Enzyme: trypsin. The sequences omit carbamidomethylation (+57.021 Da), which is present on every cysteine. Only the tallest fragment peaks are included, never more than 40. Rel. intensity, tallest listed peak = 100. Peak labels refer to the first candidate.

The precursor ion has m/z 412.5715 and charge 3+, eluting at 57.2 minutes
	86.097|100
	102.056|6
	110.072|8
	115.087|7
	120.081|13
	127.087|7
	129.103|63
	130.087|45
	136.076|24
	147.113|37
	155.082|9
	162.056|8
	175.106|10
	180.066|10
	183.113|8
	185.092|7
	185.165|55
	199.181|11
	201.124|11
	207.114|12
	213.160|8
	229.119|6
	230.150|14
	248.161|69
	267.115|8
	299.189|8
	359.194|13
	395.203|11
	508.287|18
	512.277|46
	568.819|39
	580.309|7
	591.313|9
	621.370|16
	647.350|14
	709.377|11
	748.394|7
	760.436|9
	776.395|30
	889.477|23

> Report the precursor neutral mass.
Multiplying (m/z − 1.00728) by 3 gives a neutral mass of 1234.693 Da.

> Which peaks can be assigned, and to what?
86.097: immonium L/I | 102.056: immonium E | 129.103: y1-H2O | 130.087: y1-NH3 | 136.076: immonium Y | 147.113: y1 | 185.165: a2 | 213.160: b2 | 230.150: y2-H2O | 248.161: y2 | 359.194: y3-H2O | 512.277: y8(2+) | 568.819: y9(2+) | 647.350: b5

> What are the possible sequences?
VLYRDVIETK
How sure: almost certain
Alternative assignments: none

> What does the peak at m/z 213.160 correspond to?
m/z 213.160 represents b2, namely the first 2 residues (VL), charge 1+.

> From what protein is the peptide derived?
Cytochrome c oxidase accessory protein CcoG (ccoG, A0AAW9KPD9, Helicobacter pylori), residues 99 to 108 (not unique: other genes encoding it, 18).